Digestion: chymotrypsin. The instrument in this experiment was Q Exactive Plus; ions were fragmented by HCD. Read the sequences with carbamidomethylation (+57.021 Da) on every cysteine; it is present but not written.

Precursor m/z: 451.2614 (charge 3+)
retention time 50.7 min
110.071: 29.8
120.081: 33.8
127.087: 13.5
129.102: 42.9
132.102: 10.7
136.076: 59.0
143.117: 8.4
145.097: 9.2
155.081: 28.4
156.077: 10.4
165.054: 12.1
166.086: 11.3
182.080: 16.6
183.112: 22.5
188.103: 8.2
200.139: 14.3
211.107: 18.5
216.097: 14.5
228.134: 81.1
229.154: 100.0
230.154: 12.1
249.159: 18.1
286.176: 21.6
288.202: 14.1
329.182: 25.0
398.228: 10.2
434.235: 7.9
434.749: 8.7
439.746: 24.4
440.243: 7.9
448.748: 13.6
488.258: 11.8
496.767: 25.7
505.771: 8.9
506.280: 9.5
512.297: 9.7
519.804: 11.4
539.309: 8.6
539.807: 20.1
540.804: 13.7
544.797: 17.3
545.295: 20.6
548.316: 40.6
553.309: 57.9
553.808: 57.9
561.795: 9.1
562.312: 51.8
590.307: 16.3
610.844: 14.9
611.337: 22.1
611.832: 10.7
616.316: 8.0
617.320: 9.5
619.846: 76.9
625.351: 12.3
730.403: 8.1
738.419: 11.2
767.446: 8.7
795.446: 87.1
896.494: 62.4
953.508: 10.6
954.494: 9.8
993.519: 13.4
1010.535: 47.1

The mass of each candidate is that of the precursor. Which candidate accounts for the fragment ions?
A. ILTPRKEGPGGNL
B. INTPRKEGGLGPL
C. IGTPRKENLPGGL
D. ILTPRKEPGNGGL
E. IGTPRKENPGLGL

B
Matched b and y ions stand at 3 for A, 12 for B, 6 for C, 3 for D and 6 for E.

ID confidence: secure, 99%
Ions assigned: 229.154 (y2), 228.134 (b2), 619.846 (y12 2+), 896.494 (b8), 553.808 (b11-NH3 2+), 553.309 (b11-H2O 2+), 562.312 (b11 2+), 155.081 (int GP), 329.182 (b3), 439.746 (b8-H2O 2+), 611.337 (y12-NH3 2+), 286.176 (y3), 211.107 (b2-NH3), 610.844 (b12 2+), 216.097 (int NT), 200.139 (a2), 448.748 (b8 2+), 127.087 (int GP-CO), 132.102 (y1), 953.508 (b9), 512.297 (y10 2+), 188.103 (int NT-CO), 440.243 (b8-NH3 2+)